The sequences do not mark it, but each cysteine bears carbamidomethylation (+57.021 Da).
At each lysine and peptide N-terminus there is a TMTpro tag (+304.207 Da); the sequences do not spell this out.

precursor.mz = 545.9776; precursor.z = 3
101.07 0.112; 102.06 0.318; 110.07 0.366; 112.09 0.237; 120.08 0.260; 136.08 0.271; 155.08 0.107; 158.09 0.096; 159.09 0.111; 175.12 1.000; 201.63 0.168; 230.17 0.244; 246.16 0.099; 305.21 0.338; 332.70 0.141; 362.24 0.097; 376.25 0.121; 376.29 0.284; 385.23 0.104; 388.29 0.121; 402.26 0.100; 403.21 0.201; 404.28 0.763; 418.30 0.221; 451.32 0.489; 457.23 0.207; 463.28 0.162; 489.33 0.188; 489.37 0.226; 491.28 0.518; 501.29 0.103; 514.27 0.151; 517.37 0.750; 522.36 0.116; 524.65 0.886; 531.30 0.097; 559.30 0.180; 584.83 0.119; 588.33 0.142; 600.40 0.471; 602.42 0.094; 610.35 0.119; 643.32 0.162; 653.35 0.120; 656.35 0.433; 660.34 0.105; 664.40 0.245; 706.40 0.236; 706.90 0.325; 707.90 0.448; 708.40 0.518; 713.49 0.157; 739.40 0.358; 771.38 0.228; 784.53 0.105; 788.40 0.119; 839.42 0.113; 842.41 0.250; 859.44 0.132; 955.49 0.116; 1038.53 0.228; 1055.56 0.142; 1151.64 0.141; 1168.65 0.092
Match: VIM[+15.9949]LAQEEARR (prob. 0.99)
Monoisotopic mass: 1634.9099 Da | Intensity explained: 51% | Bond coverage: 9 of 10 | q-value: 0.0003 | Protein: Chaperone protein ClpC1, chloroplastic (CLPC1, Q9FI56) | Residues whose order the peaks leave open: A9-R10
Matched peaks: 175.12 [y1], 524.65 [precursor-CH4SO(3+)], 404.28 [b1], 517.37 [b2], 600.40 [b3-CH4SO], 305.21 [whole tag], 102.06 [Imm-E], 376.29 [a1], 842.41 [y7-NH3], 664.40 [b3], 112.09 [Imm-R-NH3], 771.38 [y6-NH3], 489.37 [a2], 201.63 [y3(2+)], 643.32 [y5-NH3], 713.49 [b4-CH4SO], 514.27 [y4-NH3], 1055.56 [y9-CH4SO], 859.44 [y7], 788.40 [y6], 955.49 [y8-NH3], 101.07 [Imm-Q], 660.34 [y5], 784.53 [b5-CH4SO], 385.23 [y3-NH3], 402.26 [y3], 531.30 [y4], 158.09 [y1-NH3], 1168.65 [y10-CH4SO]

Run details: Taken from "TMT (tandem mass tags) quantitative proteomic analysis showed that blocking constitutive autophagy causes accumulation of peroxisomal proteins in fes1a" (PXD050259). Taxonomy: Arabidopsis thaliana. Sample details: material: seedlings; medium: MS solid medium. Proteins were digested with trypsin. Acquired on Q Exactive HF with HCD.